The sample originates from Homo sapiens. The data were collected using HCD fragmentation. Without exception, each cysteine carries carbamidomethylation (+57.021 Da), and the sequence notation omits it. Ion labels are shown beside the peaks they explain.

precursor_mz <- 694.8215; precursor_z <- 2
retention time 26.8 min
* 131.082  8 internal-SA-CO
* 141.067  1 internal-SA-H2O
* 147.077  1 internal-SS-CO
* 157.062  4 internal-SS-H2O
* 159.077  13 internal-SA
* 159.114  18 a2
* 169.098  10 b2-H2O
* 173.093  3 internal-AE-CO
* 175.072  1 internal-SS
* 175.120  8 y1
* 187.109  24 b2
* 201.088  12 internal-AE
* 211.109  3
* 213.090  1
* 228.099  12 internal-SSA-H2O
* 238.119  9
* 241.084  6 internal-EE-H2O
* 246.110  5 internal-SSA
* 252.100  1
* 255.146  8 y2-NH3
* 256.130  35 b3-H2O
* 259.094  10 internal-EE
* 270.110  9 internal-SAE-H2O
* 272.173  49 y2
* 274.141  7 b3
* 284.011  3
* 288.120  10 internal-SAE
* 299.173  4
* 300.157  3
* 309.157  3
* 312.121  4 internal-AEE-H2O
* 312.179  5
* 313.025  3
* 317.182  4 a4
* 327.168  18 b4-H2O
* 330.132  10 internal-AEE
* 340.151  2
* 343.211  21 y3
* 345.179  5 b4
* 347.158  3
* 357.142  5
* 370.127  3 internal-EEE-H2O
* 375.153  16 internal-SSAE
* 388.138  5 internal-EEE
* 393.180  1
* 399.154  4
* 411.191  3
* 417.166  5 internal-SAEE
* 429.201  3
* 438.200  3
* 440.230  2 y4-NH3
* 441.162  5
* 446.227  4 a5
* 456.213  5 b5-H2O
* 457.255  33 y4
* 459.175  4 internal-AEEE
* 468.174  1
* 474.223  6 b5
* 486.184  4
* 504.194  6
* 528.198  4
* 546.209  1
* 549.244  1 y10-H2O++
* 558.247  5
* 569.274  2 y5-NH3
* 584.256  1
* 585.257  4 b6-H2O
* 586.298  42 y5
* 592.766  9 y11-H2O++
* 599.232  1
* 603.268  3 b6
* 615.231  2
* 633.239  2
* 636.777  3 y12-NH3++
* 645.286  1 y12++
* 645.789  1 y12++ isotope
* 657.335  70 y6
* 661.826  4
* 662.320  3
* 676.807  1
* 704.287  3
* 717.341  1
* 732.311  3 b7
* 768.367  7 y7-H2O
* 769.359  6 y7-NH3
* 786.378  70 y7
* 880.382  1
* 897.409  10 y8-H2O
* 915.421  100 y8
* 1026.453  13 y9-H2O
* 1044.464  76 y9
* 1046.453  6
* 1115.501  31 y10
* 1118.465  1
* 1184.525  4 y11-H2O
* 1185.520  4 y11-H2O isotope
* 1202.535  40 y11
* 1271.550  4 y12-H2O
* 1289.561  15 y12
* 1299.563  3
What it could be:
  VSSAEEEAENAPR	confident
Modified residues: none; Precursor error: +5.0 ppm; Matched intensity: 89%; Cleavages seen: 12 of 12; Taxon: Homo sapiens; Precursor neutral mass: 1387.628 Da